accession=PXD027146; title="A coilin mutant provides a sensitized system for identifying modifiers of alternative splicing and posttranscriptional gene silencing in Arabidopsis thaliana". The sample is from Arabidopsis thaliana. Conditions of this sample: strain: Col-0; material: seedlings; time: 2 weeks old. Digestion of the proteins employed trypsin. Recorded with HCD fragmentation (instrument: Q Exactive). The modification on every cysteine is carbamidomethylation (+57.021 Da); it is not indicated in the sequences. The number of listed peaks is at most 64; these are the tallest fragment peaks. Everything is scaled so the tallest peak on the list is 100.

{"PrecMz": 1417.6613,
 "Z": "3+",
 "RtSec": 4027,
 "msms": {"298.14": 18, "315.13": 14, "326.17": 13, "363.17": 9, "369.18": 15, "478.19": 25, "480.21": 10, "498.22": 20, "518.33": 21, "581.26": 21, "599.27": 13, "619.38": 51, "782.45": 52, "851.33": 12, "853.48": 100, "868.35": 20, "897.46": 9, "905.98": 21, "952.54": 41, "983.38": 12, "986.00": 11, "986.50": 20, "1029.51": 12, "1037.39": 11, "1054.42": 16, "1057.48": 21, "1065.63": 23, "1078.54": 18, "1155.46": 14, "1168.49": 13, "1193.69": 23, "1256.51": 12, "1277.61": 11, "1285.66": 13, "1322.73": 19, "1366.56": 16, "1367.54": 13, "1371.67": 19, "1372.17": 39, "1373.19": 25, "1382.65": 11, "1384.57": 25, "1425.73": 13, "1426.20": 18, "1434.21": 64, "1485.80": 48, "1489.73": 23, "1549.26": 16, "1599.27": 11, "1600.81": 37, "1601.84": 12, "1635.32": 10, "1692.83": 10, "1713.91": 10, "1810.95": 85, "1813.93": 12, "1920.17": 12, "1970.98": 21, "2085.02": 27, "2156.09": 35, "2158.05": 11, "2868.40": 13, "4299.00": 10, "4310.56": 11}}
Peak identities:
- y5+, 518.33
- y6+, 619.38
- y7+, 782.45
- y8+, 853.48
- y9+, 952.54
- y10+, 1065.63
- y11+, 1193.69
- y12+, 1322.73
- y13+, 1485.80
- y14+, 1600.81
- y15+, 1713.91
- y16+, 1810.95
- y16++, 905.98
- y17+, 1970.98
- y17++, 986.00
- y18+, 2085.02
- y19+, 2156.09
- y19++, 1078.54
- y23++, 1285.66
- y26++, 1434.21
- y29++, 1599.27
- b3+, 363.17
- b4+, 478.19
- b7+, 868.35
- b8+, 983.38
- b9+, 1054.42
- b10+, 1155.46
- b11+, 1256.51
- b12+, 1384.57
- y16-NH3++, 897.46
- y27-NH3++, 1489.73
- b7-NH3+, 851.33
- b9-NH3+, 1037.39
- b12-H2O+, 1366.56
- b12-NH3+, 1367.54
- int PAE, 298.14
- int AQD, 315.13
- int PID, 326.17
- int PAEA, 369.18
- int PAEAE, 498.22
- int PAEAET, 599.27
- y17++ 13C, 986.50
Top candidate: YAQDFNEDATTQPAEAETLANCPIDYEQLVAYTGSVKK
Assignment confidence: very strong, 99%
Alternative assignments: none in contention
Modifications: only the fixed ones
Chemical formula: C185H280N46O67S
Explained intensity: 76%
Taxon: Arabidopsis thaliana
Precursor neutral mass: 4249.962 Da
Stretches of unproven order: Y1-Q3, F5-E7, P13-E15, A16-L19, G34-K38